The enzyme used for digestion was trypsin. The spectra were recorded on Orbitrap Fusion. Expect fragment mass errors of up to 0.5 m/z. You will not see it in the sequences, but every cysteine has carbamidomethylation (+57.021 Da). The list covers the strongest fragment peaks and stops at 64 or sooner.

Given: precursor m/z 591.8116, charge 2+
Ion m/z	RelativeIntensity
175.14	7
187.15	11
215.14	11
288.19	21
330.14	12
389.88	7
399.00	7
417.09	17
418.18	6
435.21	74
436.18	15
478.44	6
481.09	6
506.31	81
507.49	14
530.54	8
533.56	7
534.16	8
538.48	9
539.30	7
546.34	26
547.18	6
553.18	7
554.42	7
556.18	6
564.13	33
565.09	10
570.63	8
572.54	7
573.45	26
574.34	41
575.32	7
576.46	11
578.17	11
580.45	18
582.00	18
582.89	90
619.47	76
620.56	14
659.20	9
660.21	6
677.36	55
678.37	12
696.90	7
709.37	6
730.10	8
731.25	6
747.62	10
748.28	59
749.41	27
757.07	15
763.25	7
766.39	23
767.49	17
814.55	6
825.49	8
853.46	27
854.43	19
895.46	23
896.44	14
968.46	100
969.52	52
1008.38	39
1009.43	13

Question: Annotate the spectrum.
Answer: y1 (175.14), y2 (288.19), y3 (435.21), y4 (506.31), y5 (619.47), y6 (766.39), y7 (853.46), y8 (968.46), y9²⁺ (534.16), b2 (215.14), b3 (330.14), b4 (417.09), b5 (564.13), b6 (677.36), b7 (748.28), b8 (895.46), b9 (1008.38), b4-H2O (399.00), b6-H2O (659.20), a2 (187.15), prec-H2O²⁺ (582.89), y3 13C (436.18), y4 13C (507.49), b5 13C (565.09), y5 13C (620.56), b6 13C (678.37), b8 13C (896.44), y8 13C (969.52), b9 13C (1009.43)

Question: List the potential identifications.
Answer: DVDSFLAFIR
Assignment confidence: 99%

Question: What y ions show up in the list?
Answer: y1, y2, y3, y4, y5, y6, y7, y8 and y9.

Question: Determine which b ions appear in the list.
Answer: b2, b3, b4, b5, b6, b7, b8 and b9.

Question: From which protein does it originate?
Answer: Adenosine 5'-phosphosulfate reductase (KP509_32G028100, Q6PMM2), residues 444 to 453.